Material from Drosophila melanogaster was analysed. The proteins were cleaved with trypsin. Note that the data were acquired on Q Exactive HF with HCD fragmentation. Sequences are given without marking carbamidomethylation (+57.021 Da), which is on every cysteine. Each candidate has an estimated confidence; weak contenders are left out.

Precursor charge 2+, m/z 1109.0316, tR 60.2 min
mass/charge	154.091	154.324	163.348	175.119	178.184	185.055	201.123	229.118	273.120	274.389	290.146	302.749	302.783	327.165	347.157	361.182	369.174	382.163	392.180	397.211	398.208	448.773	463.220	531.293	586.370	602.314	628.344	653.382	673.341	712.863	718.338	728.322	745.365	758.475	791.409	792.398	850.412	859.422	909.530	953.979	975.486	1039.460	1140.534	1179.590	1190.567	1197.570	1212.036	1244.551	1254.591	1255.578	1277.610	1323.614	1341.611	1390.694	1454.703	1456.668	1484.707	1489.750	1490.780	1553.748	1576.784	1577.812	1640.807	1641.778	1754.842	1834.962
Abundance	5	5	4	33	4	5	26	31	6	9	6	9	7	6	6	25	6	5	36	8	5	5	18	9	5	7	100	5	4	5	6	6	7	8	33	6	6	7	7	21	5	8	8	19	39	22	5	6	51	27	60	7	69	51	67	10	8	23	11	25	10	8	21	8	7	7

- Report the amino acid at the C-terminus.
  That is arginine (R).

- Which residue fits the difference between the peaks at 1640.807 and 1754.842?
  gap=114.035; residue=asparagine (N); residue mass=114.043

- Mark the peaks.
  y1 175.119 | y2 290.146 | y3 361.182 | y5 531.293 | y6 628.344 | y7 791.409 | y10 1140.534 | y11 1197.570 | y12 1254.591 | y13 1341.611 | y14 1454.703 | y15 1553.748 | y16 1640.807 | y17 1754.842 | b2 229.118 | b3 392.180 | b4 463.220 | y2-NH3 273.120 | y9-CH4SO 975.486 | y13-CH4SO 1277.610 | y13-H2O 1323.614 | y14-CH4SO 1390.694 | b7-H2O 745.365 | b8-NH3 859.422 | a2 201.123

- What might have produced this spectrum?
  * DLYANSVLSGGTTM[+15.9949]YPGIADR - 99%